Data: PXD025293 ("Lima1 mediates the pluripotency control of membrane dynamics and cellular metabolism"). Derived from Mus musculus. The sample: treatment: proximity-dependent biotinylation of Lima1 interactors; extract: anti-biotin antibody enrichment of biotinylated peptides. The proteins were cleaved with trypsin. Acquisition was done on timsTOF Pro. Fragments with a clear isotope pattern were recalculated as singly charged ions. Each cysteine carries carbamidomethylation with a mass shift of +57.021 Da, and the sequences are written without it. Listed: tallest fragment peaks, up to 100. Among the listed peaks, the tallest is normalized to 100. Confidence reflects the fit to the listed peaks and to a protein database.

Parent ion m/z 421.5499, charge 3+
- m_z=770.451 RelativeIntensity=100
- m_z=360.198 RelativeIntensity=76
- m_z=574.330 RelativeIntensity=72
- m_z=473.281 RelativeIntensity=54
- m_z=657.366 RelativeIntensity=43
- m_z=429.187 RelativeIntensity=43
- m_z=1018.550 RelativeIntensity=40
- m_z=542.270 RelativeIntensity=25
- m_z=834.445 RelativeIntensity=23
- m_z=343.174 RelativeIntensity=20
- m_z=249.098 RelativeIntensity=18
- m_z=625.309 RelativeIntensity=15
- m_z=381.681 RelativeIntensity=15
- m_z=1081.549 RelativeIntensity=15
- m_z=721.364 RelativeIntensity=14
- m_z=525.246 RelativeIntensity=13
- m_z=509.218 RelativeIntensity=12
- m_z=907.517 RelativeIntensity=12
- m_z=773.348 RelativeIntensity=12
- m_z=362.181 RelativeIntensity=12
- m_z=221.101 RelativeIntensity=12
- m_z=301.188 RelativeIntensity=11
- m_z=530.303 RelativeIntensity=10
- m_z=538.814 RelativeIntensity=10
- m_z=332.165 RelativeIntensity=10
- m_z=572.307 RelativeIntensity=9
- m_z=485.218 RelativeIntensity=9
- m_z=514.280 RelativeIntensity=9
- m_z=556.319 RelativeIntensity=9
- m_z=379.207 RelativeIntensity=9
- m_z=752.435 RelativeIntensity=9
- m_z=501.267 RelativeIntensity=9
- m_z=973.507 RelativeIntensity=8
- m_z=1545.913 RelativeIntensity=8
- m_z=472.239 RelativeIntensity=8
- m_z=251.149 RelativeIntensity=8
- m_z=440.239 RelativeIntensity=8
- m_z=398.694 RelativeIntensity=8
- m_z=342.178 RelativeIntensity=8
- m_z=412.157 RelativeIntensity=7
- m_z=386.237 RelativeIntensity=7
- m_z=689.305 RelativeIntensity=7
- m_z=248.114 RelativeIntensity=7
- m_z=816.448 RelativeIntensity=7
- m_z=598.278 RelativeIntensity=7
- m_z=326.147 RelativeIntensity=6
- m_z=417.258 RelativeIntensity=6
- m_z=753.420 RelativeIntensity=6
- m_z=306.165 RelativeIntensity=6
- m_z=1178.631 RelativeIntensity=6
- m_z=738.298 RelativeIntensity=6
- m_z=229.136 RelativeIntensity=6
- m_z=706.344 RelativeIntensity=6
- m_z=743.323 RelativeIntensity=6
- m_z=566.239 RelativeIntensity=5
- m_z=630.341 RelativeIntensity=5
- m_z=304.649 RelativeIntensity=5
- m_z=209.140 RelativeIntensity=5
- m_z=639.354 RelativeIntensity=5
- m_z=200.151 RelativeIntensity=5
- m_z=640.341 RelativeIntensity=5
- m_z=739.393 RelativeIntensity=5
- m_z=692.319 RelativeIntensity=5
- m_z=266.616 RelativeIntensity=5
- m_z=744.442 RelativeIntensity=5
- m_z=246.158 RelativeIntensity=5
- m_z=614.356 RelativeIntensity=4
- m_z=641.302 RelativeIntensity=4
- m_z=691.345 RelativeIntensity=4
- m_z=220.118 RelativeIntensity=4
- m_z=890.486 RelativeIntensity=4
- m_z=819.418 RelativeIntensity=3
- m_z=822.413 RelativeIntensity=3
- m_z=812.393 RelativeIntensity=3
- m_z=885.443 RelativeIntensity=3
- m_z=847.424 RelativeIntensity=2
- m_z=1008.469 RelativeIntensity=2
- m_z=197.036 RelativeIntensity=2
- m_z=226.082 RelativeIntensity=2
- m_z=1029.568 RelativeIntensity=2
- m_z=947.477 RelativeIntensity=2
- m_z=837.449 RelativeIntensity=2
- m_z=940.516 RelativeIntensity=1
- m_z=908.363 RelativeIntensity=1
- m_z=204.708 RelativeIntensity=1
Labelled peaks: 246.158 (y2 +AR), 360.198 (y3 +N), 473.281 (y4 +I), 574.330 (y5 +T), 721.364 (y6 +M(+15.99)), 834.445 (y7 +L), 429.187 (b3 +YQH), 542.270 (b4 +L), 689.305 (b5 +M(+15.99)), 343.174 (y3-NH3), 556.319 (y5-H2O), 657.366 (y6-CH4SO), 770.451 (y7-CH4SO), 1081.549 (y9-H2O), 412.157 (b3-NH3), 525.246 (b4-NH3), 625.309 (b5-CH4SO), 514.280 (a4), 379.207 (internal-QHL)
First choice: YQHLM(+15.99)TINAR (99%)
PTMs: oxidation on M5; Theoretical neutral mass: 1261.6237 Da; Error: +3.3 ppm; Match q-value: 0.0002; Organism: Mus musculus; Observed mass: 1261.628 Da